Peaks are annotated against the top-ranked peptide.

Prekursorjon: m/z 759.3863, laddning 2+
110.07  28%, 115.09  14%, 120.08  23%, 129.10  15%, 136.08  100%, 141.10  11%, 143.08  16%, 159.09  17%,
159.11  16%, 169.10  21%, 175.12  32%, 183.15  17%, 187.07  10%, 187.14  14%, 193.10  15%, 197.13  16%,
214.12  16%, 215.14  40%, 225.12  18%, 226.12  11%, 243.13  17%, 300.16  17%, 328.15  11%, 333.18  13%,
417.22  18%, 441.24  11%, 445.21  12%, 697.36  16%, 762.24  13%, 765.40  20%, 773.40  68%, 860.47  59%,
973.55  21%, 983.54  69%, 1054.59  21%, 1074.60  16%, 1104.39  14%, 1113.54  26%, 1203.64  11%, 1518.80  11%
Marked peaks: 175.12 (y1), 187.07 (b2), 860.47 (y8), 973.55 (y9), 1074.60 (y10), 1203.64 (y11)
Rank 1: ADQETLGGIDMIVR, probability 90%
Chemical formula: C63H108N18O23S | Monoisotopic mass: 1516.7555 Da | Precursor error: +1.6 ppm | From protein: Pyridoxal 5'-phosphate synthase subunit PdxT (pdxT, A0ABY3ZCI4) | Protein positions: 96-109 | Stretches of unproven order: A1-D2, G7-V13

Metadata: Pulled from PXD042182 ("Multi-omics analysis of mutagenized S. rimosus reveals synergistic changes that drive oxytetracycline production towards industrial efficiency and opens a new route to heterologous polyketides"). Organism of origin: Streptomyces rimosus subsp. rimosus. Protease: trypsin. MS used: Q Exactive HF. Charge deconvolution was applied to those fragments whose charge was readable.